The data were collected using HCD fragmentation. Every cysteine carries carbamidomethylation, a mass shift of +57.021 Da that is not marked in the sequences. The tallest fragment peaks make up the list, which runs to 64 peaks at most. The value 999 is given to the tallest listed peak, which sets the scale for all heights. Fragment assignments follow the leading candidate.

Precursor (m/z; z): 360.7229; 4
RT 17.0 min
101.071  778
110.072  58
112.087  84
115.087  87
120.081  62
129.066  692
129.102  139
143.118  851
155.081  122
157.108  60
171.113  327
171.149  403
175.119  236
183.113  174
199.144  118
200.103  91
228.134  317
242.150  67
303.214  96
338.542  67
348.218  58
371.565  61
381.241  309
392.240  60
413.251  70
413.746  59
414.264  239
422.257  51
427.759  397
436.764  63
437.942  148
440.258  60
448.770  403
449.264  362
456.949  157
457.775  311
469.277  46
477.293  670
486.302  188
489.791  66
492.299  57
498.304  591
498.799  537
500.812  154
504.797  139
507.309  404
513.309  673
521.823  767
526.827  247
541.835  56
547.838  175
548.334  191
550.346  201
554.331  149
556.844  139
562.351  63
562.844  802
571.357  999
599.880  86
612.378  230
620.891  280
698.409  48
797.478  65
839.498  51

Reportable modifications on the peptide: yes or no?
Negative.

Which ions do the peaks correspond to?
y2 = 303.214, y7²⁺ = 486.302, y8²⁺ = 521.823, y8³⁺ = 348.218, y9²⁺ = 571.357, y9³⁺ = 381.241, y10²⁺ = 620.891, y10³⁺ = 414.264, y11³⁺ = 437.942, y12³⁺ = 456.949, b2 = 129.066, b3 = 200.103, b6 = 469.277, y1-H2O = 129.102, y8-NH3²⁺ = 513.309, y9-NH3²⁺ = 562.844, y10-NH3²⁺ = 612.378, a2 = 101.071, internal-AV-CO = 143.118, internal-AV = 171.113, internal-VV-CO = 171.149, internal-VV = 199.144, internal-GAV = 228.134, internal-VAA = 242.150, immonium R-NH3 = 112.087

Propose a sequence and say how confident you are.
AGAVVAAVRWRRK
Reliability: very strong, 99%

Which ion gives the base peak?
The ion at m/z 571.357 is y9²⁺, corresponding to the last 9 residues (VAAVRWRRK), charge 2+.

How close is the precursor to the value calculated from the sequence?
The theoretical value, m/z 360.7231, yields a relative error of -0.6 ppm.

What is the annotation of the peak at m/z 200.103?
m/z 200.103 is due to b3, that is, the first 3 residues (AGA), charge 1+.